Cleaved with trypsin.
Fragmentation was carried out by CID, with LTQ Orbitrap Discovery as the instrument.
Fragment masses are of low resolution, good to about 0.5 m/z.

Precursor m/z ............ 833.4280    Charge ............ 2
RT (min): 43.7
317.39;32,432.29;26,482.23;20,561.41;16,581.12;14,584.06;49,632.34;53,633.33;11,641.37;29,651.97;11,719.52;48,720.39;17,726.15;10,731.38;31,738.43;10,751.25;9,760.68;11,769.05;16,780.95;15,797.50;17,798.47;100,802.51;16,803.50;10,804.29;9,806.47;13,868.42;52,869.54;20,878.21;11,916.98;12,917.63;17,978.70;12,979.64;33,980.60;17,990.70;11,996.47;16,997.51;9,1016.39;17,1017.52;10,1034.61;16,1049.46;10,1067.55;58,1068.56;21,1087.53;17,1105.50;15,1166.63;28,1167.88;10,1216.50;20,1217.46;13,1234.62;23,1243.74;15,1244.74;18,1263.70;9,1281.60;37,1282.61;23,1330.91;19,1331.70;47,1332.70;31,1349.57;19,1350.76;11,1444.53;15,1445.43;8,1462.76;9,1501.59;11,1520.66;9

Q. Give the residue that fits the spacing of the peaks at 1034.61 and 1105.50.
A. The interval measures 70.89 and matches alanine (A), residue mass 71.04.

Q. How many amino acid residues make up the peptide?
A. Number of residues: 16.

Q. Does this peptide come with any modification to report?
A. No.

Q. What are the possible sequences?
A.
#1 EVGVDVAQHVAEDLGK (prob. 0.99)

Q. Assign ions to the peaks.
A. 317.39: y3; 432.29: y4; 482.23: b5-H2O; 561.41: y5; 584.06: y11 2+; 632.34: y6; 633.33: y6 iso1; 641.37: y12 2+; 719.52: y14 2+; 731.38: y7; 769.05: y15 2+; 798.47: b8; 868.42: y8; 869.54: y8 iso1; 996.47: y9; 997.51: y9 iso1; 1034.61: b10; 1067.55: y10; 1068.56: y10 iso1; 1087.53: b11-H2O; 1105.50: b11; 1166.63: y11; 1234.62: b12; 1281.60: y12; 1282.61: y12 iso1; 1331.70: b13-H2O; 1332.70: b13-H2O iso1; 1349.57: b13; 1350.76: b13 iso1; 1462.76: b14

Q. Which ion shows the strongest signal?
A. The ion b8 gives the peak at m/z 798.47; it corresponds to the first 8 residues (EVGVDVAQ), charge 1+.

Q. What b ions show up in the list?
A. b8, b10, b11, b12, b13 and b14.

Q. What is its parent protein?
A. Trifunctional enzyme subunit alpha, mitochondrial (Hadha, Q8BMS1), residues 590 to 605.